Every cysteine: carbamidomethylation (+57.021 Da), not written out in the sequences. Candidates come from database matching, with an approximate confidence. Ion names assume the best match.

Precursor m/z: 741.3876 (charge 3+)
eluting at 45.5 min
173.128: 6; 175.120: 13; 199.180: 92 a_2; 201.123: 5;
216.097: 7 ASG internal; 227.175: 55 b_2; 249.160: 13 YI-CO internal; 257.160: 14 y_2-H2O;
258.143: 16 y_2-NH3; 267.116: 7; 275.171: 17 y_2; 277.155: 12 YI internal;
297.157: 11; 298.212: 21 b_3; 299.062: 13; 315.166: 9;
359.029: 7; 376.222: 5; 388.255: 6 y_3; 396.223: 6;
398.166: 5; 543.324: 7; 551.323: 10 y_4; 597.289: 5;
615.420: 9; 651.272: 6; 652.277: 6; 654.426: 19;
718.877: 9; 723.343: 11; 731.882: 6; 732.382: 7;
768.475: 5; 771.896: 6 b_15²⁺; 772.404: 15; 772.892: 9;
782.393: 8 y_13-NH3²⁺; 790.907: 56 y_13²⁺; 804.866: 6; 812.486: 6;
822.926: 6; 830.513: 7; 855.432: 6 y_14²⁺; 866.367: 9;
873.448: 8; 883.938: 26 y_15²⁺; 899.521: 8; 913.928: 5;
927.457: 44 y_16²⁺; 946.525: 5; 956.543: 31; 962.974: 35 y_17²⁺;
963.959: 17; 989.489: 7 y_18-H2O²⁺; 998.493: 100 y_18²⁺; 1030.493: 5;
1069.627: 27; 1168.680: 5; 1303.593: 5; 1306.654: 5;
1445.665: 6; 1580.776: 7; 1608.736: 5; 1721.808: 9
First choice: LIAASGEPGDRVQFTEYIQK
Posterior probability: 0.99
Elemental formula: C99H156N26O32; Calculated monoisotopic mass: 2221.1379 Da; Mass error: +1.4 ppm; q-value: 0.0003; Neutral mass: 2221.141 Da; Order not fixed by the main ion series: P8-T15, Q19-K20

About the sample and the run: Cleavage enzyme: trypsin. The mass spectrometer used for acquisition was Q Exactive HF.